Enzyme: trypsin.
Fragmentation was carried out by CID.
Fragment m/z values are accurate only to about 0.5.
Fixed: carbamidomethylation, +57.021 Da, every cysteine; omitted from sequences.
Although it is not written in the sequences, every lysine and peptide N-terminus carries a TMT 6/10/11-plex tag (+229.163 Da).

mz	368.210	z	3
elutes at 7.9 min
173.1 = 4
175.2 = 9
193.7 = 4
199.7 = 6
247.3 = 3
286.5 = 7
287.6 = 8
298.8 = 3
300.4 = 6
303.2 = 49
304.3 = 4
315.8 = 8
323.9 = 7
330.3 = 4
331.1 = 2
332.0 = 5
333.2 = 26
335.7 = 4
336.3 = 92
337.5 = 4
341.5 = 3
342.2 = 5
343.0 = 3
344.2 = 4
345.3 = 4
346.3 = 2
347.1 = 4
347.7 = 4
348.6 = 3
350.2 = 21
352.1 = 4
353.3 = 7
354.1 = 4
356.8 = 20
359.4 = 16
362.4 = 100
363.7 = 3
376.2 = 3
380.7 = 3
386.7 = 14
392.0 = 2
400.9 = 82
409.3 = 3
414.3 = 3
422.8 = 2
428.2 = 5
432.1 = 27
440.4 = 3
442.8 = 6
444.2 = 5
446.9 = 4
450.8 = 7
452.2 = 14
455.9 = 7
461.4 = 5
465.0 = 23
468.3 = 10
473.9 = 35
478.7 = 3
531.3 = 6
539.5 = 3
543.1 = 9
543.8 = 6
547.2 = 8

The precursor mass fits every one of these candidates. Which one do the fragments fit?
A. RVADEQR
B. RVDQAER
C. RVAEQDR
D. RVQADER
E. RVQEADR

A, sequence RVADEQR. In terms of matched b and y ions, the counts are 10 for A, 7 for B, 7 for C, 7 for D and 5 for E.

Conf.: strong
Explained peaks:
ion	m/z
prec-H2O³⁺	362.4
b(4)²⁺	336.3
b(5)²⁺	400.9
y(2)	303.2
y(3)	432.1
b(6)²⁺	465.0
y(6)-H2O²⁺	350.2
y(6)²⁺	359.4
b(2)-NH3	468.3
y(1)	175.2
y(4)	547.2